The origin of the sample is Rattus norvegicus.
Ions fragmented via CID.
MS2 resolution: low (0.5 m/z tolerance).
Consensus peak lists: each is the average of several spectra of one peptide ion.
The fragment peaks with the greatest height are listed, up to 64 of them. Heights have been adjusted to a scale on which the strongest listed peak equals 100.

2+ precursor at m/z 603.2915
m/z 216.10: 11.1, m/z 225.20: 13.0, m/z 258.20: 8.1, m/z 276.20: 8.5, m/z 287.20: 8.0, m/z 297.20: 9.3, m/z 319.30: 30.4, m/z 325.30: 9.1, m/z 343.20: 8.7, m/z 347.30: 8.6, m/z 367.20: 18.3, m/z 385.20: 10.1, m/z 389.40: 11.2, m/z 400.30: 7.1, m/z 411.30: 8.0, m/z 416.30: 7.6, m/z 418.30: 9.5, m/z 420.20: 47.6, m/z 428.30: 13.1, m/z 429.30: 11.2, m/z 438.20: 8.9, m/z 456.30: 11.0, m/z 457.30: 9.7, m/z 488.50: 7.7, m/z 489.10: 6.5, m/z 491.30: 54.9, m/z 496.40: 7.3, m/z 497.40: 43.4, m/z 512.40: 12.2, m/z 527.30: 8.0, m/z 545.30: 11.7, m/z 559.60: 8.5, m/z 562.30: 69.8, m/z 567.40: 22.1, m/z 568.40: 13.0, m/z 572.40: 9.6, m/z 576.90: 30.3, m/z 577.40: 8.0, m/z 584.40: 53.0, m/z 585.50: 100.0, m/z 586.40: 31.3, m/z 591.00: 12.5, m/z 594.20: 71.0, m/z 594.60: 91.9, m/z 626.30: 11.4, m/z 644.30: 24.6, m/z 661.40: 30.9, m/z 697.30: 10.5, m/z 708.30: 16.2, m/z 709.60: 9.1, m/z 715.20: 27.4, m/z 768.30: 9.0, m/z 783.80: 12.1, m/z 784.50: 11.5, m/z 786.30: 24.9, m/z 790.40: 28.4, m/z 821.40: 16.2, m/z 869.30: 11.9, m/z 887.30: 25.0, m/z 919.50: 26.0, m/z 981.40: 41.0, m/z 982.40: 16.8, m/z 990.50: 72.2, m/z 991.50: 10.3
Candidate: SQAEEVAATGSR
Certainty: 0.99
Modified residues: none; Calculated monoisotopic mass: 1204.5684 Da; Explained intensity: 46%; Backbone bonds with an ion: 8 of 11
Fragment matches: 594.60 = p-18^2+; 990.50 = y10; 562.30 = y6; 491.30 = y5; 420.20 = y4; 661.40 = y7; 319.30 = y3; 790.40 = y8; 715.20 = b7; 919.50 = y9; 887.30 = b9; 786.30 = b8; 644.30 = b6; 545.30 = b5 or y6-17; 626.30 = b6-18; 216.10 = b2; 697.30 = b7-18; 991.50 = y10 isotope; 768.30 = b8-18; 287.20 = b3; 527.30 = b5-18; 416.30 = b4